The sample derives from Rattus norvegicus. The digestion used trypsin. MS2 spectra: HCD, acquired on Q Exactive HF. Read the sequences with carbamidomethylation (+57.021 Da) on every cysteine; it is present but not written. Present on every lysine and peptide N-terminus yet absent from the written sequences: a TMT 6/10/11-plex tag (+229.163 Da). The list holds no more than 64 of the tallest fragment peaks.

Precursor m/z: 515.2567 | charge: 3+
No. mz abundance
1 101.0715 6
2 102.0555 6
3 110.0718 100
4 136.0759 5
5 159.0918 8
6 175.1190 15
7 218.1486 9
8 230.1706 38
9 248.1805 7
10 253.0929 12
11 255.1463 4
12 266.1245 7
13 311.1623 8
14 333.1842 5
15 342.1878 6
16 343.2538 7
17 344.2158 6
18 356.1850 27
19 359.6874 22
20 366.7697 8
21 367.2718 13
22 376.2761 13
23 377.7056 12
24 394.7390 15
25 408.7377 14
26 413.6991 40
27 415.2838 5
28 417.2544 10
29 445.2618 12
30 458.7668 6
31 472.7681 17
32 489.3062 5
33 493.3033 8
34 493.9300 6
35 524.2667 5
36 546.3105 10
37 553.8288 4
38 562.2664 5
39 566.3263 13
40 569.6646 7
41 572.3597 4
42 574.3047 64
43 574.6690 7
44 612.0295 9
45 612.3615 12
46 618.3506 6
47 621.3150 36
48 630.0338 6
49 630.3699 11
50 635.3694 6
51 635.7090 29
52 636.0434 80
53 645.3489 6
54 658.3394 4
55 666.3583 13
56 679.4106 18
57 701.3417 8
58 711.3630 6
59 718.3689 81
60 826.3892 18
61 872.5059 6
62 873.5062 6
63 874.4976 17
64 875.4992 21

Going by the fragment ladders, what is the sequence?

Precursor (3+) at m/z 515.2567: neutral mass 1542.748 Da.

y ladder, read from the C-terminal end, beginning with water plus a proton (19.018):
y1 175.1190: +156.1012 = R
y3 524.2667: +349.1477 = tentatively W + Y, order unknown
y4 621.3150: +97.0483 = P
y5 718.3689: +97.0539 = P
Whole peptide (MH+) minus the last y ion: 825.39 = a gap, left open

For the b series, read from the N-terminus and start from a proton (1.007):
b1 344.2158: +343.2085 = N with the terminal +229.16
b2 445.2618: +101.0460 = T
b3 574.3047: +129.0429 = E
b4 711.3630: +137.0583 = H
b5 826.3892: +115.0262 = D

Combined: NTEHDPP[gap 349.1477]R. These steps give only the mass of each gap.

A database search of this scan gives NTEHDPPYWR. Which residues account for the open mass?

349.1477 Da is YW, whose residues add up to 349.143.
Whole peptide: calculated 1542.742 Da, measured 1542.748.

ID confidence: 99%
Assigned peaks:
m/z 175.1190: y1
m/z 524.2667: y3
m/z 621.3150: y4
m/z 311.1623: y4++
m/z 718.3689: y5
m/z 359.6874: y5++
m/z 344.2158: b1
m/z 445.2618: b2
m/z 574.3047: b3
m/z 711.3630: b4
m/z 356.1850: b4++
m/z 826.3892: b5
m/z 413.6991: b5++
m/z 701.3417: y5-NH3
m/z 546.3105: a3
m/z 253.0929: int(HD)
m/z 102.0555: immonium E
m/z 110.0718: immonium H
m/z 136.0759: immonium Y
m/z 159.0918: immonium W
m/z 230.1706: whole tag